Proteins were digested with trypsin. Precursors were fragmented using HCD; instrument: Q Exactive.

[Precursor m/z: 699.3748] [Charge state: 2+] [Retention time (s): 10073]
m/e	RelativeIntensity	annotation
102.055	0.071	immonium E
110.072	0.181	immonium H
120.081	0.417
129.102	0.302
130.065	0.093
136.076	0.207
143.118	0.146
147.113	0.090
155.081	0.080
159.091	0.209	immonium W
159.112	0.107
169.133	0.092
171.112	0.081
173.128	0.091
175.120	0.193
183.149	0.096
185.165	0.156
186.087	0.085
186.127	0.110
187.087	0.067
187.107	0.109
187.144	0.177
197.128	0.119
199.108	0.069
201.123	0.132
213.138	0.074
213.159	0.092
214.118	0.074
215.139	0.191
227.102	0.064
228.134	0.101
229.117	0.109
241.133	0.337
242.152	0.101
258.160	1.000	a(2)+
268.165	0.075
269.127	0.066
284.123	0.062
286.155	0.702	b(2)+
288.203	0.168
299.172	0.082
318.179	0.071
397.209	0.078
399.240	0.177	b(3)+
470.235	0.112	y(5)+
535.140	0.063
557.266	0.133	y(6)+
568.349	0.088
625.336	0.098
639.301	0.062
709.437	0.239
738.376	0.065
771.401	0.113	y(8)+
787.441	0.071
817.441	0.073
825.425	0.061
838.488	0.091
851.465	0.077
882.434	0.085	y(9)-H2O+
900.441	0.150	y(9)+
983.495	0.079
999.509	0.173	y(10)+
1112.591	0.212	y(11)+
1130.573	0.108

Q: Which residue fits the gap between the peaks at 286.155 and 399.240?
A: gap=113.085; residue=leucine or isoleucine (L/I); residue mass=113.084

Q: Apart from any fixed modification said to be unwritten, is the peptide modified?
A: No.

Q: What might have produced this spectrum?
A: WVIVETLSHASGV (confident)

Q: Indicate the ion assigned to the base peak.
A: At m/z 258.160: a(2)+, corresponding to the first 2 residues (WV), charge 1+, minus CO.

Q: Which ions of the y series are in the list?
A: y5, y6, y8, y9, y10 and y11.

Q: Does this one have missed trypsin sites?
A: Count: 0.

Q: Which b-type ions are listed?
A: b2 and b3.